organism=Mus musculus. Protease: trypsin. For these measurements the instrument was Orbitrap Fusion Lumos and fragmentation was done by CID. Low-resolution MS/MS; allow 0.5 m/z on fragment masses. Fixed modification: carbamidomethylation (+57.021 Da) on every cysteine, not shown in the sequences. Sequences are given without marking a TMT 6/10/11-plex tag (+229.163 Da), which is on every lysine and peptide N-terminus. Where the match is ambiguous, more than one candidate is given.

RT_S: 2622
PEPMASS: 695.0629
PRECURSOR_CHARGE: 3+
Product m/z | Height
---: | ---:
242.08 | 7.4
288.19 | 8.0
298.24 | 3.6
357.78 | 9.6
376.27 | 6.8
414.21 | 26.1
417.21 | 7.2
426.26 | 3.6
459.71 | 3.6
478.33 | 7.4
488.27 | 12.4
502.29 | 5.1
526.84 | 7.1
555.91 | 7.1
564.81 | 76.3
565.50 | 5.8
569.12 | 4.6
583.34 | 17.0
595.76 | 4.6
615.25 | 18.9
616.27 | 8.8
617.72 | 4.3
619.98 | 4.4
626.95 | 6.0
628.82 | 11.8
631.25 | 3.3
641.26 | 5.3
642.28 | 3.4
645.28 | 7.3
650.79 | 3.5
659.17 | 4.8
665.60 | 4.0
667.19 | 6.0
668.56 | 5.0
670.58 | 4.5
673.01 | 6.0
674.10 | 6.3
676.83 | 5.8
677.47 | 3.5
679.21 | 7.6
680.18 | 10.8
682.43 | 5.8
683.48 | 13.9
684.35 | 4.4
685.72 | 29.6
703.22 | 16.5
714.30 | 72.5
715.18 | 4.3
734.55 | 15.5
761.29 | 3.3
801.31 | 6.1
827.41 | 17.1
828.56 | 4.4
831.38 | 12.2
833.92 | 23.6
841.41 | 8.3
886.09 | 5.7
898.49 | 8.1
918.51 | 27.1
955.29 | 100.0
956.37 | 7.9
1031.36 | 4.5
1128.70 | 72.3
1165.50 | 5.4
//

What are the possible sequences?
ANSLVLQPISQSQAEIR (confidence 99%)

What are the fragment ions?
288.19 is y2; 357.78 is b5 2+; 414.21 is b6 2+; 417.21 is y3; 459.71 is y8 2+; 488.27 is y4; 502.29 is b3; 526.84 is b8 2+; 564.81 is y10 2+; 583.34 is b9 2+; 615.25 is b4; 626.95 is b10 2+; 628.82 is y11 2+; 685.72 is y12 2+; 703.22 is y6; 714.30 is b5; 715.18 is b5 isotope; 734.55 is b12 2+; 827.41 is b6; 828.56 is b6 isotope; 831.38 is y7; 833.92 is b14 2+; 898.49 is b15 2+; 918.51 is y8; 955.29 is b16 2+; 1031.36 is y9; 1128.70 is y10; 1165.50 is b9

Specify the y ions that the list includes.
y2, y3, y4, y6, y7, y8, y9, y10, y11 and y12.

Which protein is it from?
Putative pre-mRNA-splicing factor ATP-dependent RNA helicase DHX32 (Dhx32, Q8BZS9), residues 373 to 389.

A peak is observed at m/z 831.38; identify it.
Assignment for m/z 831.38: y7, i.e. the last 7 residues (QSQAEIR), charge 1+.